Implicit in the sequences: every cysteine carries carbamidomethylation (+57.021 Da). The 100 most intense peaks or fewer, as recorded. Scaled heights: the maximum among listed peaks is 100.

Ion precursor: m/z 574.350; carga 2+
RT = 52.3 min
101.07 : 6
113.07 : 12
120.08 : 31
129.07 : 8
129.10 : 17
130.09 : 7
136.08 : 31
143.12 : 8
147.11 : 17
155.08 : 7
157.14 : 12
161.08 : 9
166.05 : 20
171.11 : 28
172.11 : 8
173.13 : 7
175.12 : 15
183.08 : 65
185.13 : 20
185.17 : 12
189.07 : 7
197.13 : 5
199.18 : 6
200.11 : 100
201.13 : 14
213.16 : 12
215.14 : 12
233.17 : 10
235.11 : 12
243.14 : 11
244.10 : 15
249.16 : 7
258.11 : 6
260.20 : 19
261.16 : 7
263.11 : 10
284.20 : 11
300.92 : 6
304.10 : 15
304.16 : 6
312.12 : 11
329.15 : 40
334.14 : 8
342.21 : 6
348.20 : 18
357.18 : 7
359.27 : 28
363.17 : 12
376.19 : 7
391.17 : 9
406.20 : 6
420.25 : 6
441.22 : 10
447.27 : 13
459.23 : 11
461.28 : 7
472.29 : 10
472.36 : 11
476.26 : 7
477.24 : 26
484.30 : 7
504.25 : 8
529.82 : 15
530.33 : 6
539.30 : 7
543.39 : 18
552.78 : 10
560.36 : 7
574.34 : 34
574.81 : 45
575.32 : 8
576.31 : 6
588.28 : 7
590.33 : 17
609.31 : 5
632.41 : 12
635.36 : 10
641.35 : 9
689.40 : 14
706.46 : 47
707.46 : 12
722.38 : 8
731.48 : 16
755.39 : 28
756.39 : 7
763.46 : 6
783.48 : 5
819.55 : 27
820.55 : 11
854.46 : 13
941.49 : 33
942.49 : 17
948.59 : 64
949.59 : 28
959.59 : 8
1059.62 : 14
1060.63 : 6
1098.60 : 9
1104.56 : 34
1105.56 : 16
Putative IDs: {"AQEIYAIVLK": "very strong, 99%"}
Modified residues: none | Theoretical neutral mass: 1146.6649 Da | Protein: Xaa-Pro peptidase family protein (RAK27_06800, A0AAW9K7V1) | Residues: 249-258 | Measured neutral mass: 1146.685 Da
Fragment ions: 101.07 is imm Q; 129.10 is y(1)-H2O; 130.09 is y(1)-NH3; 136.08 is imm Y; 147.11 is y(1); 172.11 is a(2); 183.08 is b(2)-NH3; 200.11 is b(2); 260.20 is y(2); 284.20 is AIV internal; 312.12 is b(3)-NH3; 329.15 is b(3); 348.20 is IYA internal; 359.27 is y(3); 406.20 is EIY internal; 461.28 is IYAI internal; 472.36 is y(4); 477.24 is EIYA internal; 529.82 is y(9)-H2O²⁺; 530.33 is y(9)-H2O²⁺ isotope; 543.39 is y(5); 574.34 is precursor²⁺; 588.28 is b(5)-NH3; 706.46 is y(6); 707.46 is y(6) isotope; 819.55 is y(7); 820.55 is y(7) isotope; 948.59 is y(8); 949.59 is y(8) isotope; 1059.62 is y(9)-NH3
Another precursor seems to contribute: IGADFLYSVNSLHER/3 at m/z 574.30, with 171.11 is b(2); 175.12 is y(1); 304.16 is y(2); 357.18 is b(4); 441.22 is y(3); 504.25 is b(5); 641.35 is y(5); 755.39 is y(6); 854.46 is y(7); 941.49 is y(8); 1104.56 is y(9)

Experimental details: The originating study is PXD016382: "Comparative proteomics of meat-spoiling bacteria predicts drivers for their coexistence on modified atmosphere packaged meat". The digesting enzyme was trypsin. Spectra were acquired by HCD fragmentation; the instrument was Q Exactive HF-X.